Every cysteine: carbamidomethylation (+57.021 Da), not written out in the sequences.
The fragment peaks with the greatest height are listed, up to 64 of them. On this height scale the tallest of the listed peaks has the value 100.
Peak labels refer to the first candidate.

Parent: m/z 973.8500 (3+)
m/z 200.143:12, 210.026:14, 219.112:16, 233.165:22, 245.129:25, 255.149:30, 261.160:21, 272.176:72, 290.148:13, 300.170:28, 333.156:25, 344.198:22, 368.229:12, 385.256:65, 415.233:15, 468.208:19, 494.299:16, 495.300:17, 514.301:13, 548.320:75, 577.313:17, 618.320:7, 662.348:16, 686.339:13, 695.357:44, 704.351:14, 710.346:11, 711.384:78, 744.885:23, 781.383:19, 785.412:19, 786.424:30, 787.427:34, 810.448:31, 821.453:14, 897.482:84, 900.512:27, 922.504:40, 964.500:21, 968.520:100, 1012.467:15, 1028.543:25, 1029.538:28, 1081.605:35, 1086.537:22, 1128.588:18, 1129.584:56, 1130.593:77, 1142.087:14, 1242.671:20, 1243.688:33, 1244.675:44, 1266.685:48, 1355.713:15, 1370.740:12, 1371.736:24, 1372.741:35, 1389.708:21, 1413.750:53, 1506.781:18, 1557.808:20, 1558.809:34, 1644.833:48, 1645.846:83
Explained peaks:
233.165  a2
261.160  b2
333.156  internal FGQ
368.229  y3-NH3
385.256  y3
548.320  y4
618.320  b11++
695.357  b13-H2O++
711.384  y5
744.885  b14-H2O++
810.448  y6
821.453  b7
897.482  y7
922.504  b8
968.520  y8
1081.605  y9
1266.685  y11
1389.708  b13-H2O
1413.750  y12
1506.781  b14
ID: FLFGDKITPTDATVFGQLASVYYPLR, probability 0.99
PTMs: none
Chemical formula: C139H207N31O38
Calculated monoisotopic mass: 2918.5218 Da
Mass error: +2.2 ppm
Backbone bonds with an ion: 13 of 25
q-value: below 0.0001
Source protein: CaDmium Responsive (cdr-6, G5EET3)
Taxon: Caenorhabditis elegans

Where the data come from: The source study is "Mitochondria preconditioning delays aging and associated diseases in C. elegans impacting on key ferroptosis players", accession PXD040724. Sample source (organism): Caenorhabditis elegans. Sample details: material: whole worms; extract: tryptic digest of worm lysate. Proteolytic enzyme: trypsin. Acquired on Q Exactive.